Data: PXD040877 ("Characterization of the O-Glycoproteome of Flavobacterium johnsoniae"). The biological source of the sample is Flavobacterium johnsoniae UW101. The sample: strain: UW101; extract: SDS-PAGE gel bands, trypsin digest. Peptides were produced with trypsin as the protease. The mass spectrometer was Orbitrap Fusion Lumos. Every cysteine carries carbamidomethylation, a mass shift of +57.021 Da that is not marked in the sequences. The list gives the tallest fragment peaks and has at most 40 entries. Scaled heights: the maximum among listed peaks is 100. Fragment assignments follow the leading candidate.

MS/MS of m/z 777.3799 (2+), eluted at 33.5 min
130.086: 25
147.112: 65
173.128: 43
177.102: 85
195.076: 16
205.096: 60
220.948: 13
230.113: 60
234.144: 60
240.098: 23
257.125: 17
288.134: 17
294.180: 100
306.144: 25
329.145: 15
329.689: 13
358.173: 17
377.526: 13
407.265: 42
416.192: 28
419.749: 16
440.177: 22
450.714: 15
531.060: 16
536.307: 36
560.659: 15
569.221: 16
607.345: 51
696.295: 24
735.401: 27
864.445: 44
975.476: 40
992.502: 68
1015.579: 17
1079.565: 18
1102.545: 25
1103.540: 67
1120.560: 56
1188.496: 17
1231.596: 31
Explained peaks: 147.11 [y1]; 294.18 [y2]; 407.27 [y3]; 536.31 [y4]; 607.35 [y5]; 735.40 [y6]; 864.45 [y7]; 992.50 [y8]; 1120.56 [y9]; 205.10 [b2]; 306.14 [b3]; 130.09 [y1-NH3]; 975.48 [y8-NH3]; 1102.55 [y9-H2O]; 1103.54 [y9-NH3]; 1231.60 [y10-NH3]; 288.13 [b3-H2O]; 416.19 [b4-H2O]; 177.10 [a2]; 230.11 [int TQ]; 257.13 [int QQ]; 329.15 [int EQA]; 358.17 [int TQQ]
Putative peptide: GFTQQQEQAEIFK, very high, 99%
Mods: none
Elemental formula: C69H104N18O23
Precursor mass error: -4.5 ppm
Share of listed intensity explained: 74%
Protein: Endonuclease/exonuclease/phosphatase (Fjoh_0208, A5FNG9)
Protein positions: 200-212
Species: Flavobacterium johnsoniae
Observed mass: 1552.745 Da